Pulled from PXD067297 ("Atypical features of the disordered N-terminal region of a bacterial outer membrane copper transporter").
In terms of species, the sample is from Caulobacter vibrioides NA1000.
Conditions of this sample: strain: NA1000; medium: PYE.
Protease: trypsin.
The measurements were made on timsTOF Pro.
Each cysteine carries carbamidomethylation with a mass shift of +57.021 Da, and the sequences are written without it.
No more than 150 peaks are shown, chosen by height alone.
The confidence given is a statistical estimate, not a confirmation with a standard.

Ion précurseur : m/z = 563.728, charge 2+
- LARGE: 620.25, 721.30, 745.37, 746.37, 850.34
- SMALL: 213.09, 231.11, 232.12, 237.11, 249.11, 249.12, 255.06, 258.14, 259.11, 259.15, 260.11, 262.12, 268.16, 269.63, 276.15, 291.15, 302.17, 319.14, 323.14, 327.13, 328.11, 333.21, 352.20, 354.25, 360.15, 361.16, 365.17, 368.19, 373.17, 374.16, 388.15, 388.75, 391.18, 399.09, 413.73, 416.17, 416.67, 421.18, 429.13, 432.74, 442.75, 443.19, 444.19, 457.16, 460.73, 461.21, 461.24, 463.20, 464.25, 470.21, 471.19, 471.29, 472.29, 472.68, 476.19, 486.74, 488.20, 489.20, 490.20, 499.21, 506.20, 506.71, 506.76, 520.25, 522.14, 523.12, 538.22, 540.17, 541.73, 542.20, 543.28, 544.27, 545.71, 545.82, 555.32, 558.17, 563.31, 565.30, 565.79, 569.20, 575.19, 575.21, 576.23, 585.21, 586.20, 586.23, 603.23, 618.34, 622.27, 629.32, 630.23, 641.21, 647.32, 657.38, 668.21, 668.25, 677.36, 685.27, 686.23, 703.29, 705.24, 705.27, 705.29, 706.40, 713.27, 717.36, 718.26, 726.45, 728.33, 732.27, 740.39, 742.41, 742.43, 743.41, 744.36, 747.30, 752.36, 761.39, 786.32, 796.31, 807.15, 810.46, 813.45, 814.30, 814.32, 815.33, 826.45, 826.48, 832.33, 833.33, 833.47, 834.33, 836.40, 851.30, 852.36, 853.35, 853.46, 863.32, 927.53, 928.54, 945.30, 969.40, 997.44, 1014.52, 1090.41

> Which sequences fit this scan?
EFETNDDEK (prob. 99%)

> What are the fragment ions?
a2	249.12
b2-H2O	259.11
y3-H2O	373.17
y3-NH3	374.16
b3-H2O	388.15
y3	391.18
y7-H2O 2+	416.67
y4-H2O	488.20
y8-H2O 2+	490.20
y8 2+	499.21
y4	506.20
y5-NH3	603.23
y5	620.25
y6-H2O	703.29
b6-H2O	718.26
y6	721.30
y7-H2O	832.33
y7-H2O iso1	833.33
y7	850.34
b7	851.30

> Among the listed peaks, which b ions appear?
b7.